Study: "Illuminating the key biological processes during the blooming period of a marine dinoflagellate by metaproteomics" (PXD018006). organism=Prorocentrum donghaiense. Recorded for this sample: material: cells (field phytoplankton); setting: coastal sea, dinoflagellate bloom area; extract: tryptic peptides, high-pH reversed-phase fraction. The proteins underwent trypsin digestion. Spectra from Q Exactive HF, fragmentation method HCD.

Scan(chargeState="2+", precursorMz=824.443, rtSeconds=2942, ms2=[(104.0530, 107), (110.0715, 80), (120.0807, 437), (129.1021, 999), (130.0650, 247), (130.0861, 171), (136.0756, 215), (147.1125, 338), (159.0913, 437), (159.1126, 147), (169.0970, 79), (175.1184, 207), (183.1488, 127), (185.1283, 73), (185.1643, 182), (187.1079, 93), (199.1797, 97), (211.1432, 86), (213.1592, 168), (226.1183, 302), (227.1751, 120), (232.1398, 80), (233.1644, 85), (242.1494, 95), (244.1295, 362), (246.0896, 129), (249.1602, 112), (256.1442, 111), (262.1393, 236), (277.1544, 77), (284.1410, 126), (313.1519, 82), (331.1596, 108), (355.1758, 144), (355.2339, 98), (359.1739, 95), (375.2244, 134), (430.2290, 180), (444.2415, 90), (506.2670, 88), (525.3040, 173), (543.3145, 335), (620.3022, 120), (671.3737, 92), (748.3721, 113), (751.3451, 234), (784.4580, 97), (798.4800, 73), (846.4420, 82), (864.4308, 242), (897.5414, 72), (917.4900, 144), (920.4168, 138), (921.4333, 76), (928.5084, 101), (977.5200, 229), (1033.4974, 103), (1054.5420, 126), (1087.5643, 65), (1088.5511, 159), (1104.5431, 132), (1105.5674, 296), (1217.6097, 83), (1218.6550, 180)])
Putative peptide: VSDKIQLIMNMLDK
Confidence: confident
Alternative assignments: n/a
PTMs: none
Molecular formula: C71H126N18O22S2
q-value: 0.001
Precursor neutral mass: 1646.871 Da
Order not shown by the fragments: V1-S2, D3-K4
Peak labels: 104.0530 is immonium M | 129.1021 is y1-H2O | 130.0861 is y1-NH3 | 147.1125 is y1 | 159.1126 is a2 | 169.0970 is b2-H2O | 187.1079 is b2 | 244.1295 is y2-H2O | 262.1393 is y2 | 313.1519 is int. SDK-H2O | 331.1596 is int. SDK | 355.2339 is int. IQL | 359.1739 is int. IMN | 375.2244 is y3 | 430.2290 is b4 | 506.2670 is y4 | 525.3040 is b5-H2O | 543.3145 is b5 | 620.3022 is y5 | 671.3737 is b6 | 751.3451 is y6 | 784.4580 is b7 | 864.4308 is y7 | 897.5414 is b8 | 977.5200 is y8 | 1087.5643 is y9-H2O | 1088.5511 is y9-NH3 | 1105.5674 is y9 | 1218.6550 is y10